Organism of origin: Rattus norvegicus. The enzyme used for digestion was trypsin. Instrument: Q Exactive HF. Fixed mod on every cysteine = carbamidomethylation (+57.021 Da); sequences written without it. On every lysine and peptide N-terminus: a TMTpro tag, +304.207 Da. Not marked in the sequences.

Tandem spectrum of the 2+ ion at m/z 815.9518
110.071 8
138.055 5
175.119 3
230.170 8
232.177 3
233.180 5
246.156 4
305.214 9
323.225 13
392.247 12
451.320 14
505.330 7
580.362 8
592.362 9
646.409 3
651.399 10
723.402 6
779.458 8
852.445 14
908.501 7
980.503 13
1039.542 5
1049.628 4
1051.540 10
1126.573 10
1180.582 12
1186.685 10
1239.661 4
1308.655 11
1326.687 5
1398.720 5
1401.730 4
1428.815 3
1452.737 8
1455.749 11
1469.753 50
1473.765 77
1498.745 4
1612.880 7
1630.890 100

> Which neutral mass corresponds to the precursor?
1629.889 Da, obtained as 2 × (m/z − 1.00728).

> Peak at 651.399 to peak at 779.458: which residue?
The step is 128.059; glutamine (Q) has residue mass 128.059 and matches it.

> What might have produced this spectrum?
SISMEQAEK (high, 99%)

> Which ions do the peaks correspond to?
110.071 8 ?
138.055 5 ?
175.119 3 ?
230.170 8 ?
232.177 3 ?
233.180 5 ?
246.156 4 ?
305.214 9 cleaved tag
323.225 13 ?
392.247 12 b1+
451.320 14 y1+
505.330 7 b2+
580.362 8 y2+
592.362 9 b3+
646.409 3 ?
651.399 10 y3+
723.402 6 b4+
779.458 8 y4+
852.445 14 b5+
908.501 7 y5+
980.503 13 b6+
1039.542 5 y6+
1049.628 4 ?
1051.540 10 b7+
1126.573 10 y7+
1180.582 12 b8+
1186.685 10 ?
1239.661 4 y8+
1308.655 11 ?
1326.687 5 ?
1398.720 5 ?
1401.730 4 ?
1428.815 3 ?
1452.737 8 ?
1455.749 11 ?
1469.753 50 ?
1473.765 77 ?
1498.745 4 ?
1612.880 7 ?
1630.890 100 p+

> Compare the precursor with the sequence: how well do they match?
The mass error is -0.2 ppm, as the calculated m/z is 815.9519.

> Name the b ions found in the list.
b1, b2, b3, b4, b5, b6, b7 and b8.

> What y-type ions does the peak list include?
y1, y2, y3, y4, y5, y6, y7 and y8.